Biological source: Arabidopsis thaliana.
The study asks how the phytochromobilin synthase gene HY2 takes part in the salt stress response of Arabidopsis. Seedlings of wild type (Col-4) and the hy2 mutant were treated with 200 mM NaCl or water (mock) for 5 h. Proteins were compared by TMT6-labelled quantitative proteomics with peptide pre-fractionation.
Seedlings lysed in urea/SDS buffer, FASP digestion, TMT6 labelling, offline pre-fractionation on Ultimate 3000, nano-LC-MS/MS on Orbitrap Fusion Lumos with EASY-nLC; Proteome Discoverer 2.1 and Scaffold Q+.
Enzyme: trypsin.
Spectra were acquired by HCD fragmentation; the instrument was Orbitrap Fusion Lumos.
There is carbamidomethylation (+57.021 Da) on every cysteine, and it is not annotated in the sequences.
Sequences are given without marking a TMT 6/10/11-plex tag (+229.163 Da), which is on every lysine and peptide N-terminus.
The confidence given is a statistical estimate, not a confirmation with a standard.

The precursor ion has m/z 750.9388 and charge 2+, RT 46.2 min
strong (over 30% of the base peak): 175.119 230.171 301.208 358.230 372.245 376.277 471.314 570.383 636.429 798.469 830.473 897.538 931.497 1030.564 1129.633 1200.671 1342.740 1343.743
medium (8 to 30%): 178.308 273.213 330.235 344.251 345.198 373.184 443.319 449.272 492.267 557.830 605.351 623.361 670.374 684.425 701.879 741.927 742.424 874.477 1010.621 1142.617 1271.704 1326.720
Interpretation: AAVVGGNVLTSQR
Probability correct: 0.99
Modifications: only the fixed ones
Mass error: +0.5 ppm
Bond coverage: 10 of 12
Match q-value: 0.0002
Neutral mass: 1499.863 Da
Stretches of unproven order: T10-Q12
Peaks accounted for: y_1 = 175.119, y_8 = 874.477, y_9 = 931.497, y_10 = 1030.564, y_11 = 1129.633, y_12 = 1200.671, b_1 = 301.208, b_2 = 372.245, b_3 = 471.314, b_4 = 570.383, b_6 = 684.425, b_7 = 798.469, b_8 = 897.538, b_9 = 1010.621, y_3-NH3 = 373.184, a_1 = 273.213, a_2 = 344.251, a_3 = 443.319, precursor-H2O^2+ = 741.927, precursor-NH3^2+ = 742.424, cleaved tag = 230.171